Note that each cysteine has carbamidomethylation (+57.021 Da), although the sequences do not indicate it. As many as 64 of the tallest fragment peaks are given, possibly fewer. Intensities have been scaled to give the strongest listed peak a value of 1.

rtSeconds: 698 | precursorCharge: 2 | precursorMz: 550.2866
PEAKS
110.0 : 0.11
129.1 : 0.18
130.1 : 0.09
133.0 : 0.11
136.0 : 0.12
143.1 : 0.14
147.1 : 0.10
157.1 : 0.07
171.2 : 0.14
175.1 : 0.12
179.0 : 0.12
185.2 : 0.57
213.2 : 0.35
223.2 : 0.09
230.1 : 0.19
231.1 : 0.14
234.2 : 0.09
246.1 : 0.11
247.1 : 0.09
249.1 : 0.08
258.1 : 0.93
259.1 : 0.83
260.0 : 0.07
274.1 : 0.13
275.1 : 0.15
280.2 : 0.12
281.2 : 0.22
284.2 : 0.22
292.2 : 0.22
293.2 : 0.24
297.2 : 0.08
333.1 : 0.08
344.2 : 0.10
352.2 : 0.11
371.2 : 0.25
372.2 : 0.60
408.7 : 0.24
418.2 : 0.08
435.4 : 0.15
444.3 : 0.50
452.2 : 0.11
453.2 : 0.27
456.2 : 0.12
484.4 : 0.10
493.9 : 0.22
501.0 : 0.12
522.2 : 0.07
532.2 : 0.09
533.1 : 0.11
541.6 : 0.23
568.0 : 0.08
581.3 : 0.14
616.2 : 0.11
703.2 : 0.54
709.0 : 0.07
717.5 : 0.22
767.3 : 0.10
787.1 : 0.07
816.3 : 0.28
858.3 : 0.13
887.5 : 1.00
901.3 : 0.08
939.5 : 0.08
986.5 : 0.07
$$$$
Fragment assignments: 175.1 = y_1, 456.2 = y_4, 616.2 = y_5, 703.2 = y_6, 352.2 = y_6 2+, 816.3 = y_7, 408.7 = y_7 2+, 887.5 = y_8, 444.3 = y_8 2+, 986.5 = y_9, 493.9 = y_9 2+, 213.2 = b_2, 284.2 = b_3, 484.4 = b_5, 157.1 = y_1-H2O, 185.2 = a_2, 541.6 = precursor-H2O 2+, 110.0 = imm. H
Best candidate: LVALSCHGSR
Match confidence: 0.99
Mods: only the fixed ones; Molecular formula: C45H78N16O14S; Calculated monoisotopic mass: 1098.5604 Da; Explained intensity: 39%; Bond coverage: 7 of 9; From protein: Protein TANC1 (TANC1, Q9C0D5); Position in protein: 427-436; Taxon: Homo sapiens

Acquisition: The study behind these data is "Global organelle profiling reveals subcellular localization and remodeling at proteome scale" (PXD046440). Organisms in this study: Homo sapiens and Human coronavirus OC43. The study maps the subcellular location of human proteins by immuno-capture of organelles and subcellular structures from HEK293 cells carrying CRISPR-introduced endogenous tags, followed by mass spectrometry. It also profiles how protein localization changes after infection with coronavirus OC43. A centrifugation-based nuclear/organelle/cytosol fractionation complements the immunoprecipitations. Sample conditions: strain: HEK293; material: cells. The digestion used trypsin. The mass spectrometer used was Orbitrap Fusion Lumos, with HCD as the fragmentation method. Fragment tolerance: 0.5 m/z.